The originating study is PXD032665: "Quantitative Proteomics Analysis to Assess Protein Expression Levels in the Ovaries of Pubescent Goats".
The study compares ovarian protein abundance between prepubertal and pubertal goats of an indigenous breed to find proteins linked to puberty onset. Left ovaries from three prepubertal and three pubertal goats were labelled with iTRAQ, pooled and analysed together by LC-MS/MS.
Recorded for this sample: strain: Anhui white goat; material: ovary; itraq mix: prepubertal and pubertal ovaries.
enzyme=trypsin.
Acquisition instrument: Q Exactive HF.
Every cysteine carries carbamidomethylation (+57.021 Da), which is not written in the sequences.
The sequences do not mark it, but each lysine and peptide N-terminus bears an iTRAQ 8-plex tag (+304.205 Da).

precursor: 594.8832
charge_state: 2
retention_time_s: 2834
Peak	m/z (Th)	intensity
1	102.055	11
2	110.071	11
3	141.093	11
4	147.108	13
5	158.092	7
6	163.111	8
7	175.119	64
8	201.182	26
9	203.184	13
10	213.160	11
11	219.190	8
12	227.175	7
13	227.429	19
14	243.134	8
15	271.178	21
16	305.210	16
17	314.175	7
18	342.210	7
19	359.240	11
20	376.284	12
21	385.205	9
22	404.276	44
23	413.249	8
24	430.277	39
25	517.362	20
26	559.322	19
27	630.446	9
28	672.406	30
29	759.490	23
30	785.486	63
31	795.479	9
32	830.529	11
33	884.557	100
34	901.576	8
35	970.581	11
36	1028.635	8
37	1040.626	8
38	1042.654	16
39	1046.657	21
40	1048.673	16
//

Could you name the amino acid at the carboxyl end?
Arginine, symbol R.

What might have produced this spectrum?
VLLEAAIR
ID confidence: 99%

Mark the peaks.
102.055	imm. E
158.092	y1-NH3
175.119	y1
227.175	int LL
243.134	int LE
271.178	y2-NH3
305.210	cleaved tag
342.210	y3-NH3
359.240	y3
376.284	a1
385.205	int LEAA
404.276	b1
413.249	y4-NH3
430.277	y4
517.362	b2
559.322	y5
630.446	b3
672.406	y6
759.490	b4
785.486	y7
830.529	b5
901.576	b6

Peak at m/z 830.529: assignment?
The peak at m/z 830.529 comes from b5, that is, the first 5 residues (VLLEA), charge 1+.